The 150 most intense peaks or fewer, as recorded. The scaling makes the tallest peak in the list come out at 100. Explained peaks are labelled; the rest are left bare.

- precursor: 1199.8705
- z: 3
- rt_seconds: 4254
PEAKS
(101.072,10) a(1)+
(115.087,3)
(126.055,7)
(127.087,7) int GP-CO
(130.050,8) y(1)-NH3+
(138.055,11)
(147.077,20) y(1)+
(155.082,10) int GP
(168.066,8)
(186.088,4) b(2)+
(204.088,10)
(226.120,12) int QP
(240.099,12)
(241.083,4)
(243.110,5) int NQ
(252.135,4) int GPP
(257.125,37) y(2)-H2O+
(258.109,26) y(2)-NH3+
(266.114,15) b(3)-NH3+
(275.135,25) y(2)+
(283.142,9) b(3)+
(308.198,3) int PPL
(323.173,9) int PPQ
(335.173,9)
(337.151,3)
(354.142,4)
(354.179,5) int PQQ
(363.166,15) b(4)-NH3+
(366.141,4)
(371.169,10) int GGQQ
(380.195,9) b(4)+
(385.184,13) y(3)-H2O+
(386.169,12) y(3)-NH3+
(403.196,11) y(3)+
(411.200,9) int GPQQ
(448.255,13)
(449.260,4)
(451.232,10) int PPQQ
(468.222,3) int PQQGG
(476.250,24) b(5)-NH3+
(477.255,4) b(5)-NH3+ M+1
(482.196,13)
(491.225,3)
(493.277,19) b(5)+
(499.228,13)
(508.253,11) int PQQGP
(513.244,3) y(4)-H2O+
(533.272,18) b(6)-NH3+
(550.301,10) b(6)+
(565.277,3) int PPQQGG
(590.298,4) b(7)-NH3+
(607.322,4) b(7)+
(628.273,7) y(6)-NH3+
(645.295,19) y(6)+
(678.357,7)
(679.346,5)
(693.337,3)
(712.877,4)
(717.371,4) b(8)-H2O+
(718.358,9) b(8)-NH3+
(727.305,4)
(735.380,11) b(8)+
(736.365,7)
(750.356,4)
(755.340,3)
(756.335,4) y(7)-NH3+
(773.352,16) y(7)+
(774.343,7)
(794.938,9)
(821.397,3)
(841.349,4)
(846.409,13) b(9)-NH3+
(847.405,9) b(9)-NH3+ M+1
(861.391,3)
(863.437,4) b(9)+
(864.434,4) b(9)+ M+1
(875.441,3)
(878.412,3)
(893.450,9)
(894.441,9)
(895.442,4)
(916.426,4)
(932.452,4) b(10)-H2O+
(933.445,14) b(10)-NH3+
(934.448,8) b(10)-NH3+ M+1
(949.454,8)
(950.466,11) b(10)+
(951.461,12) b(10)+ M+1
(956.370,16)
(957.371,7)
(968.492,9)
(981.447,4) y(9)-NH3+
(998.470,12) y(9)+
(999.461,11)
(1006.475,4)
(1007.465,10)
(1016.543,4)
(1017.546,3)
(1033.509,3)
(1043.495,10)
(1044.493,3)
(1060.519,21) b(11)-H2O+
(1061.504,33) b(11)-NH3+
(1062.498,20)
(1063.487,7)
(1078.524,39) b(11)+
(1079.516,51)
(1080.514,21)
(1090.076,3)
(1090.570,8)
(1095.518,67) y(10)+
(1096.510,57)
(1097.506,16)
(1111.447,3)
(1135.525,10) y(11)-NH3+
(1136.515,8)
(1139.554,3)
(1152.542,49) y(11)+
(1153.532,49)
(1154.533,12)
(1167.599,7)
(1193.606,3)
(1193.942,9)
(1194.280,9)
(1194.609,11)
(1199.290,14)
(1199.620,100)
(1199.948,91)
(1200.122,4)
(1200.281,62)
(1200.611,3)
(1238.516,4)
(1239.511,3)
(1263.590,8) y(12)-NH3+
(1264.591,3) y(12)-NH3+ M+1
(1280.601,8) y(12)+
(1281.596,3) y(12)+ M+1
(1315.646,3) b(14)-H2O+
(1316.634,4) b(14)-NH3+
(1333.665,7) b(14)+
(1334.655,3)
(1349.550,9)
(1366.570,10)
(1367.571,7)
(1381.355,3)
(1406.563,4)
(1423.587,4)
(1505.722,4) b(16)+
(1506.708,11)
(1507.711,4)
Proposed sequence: QGPPLGGQQSQPSAGDGNQDDGPQQGPPQQGGQQQQ at M+1
Confidence in the match: very low, 30%
Other contenders: QGPPLGGQQSQPSAGDGN(deam)QDDGPQQGPPQQGGQQQQ - very low, 30%; QGPPLGGQQSQPSAGDGNQ(deam)DDGPQQGPPQQGGQQQQ - very low, 20%; QGPPLGGQQSQPSAGDGNQDDGPQ(deam)QGPPQQGGQQQQ - very low, 10%
Observed mass: 3596.590 Da (M+1 peak)

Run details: Sampled organism(s): Homo sapiens. These are HCD spectra.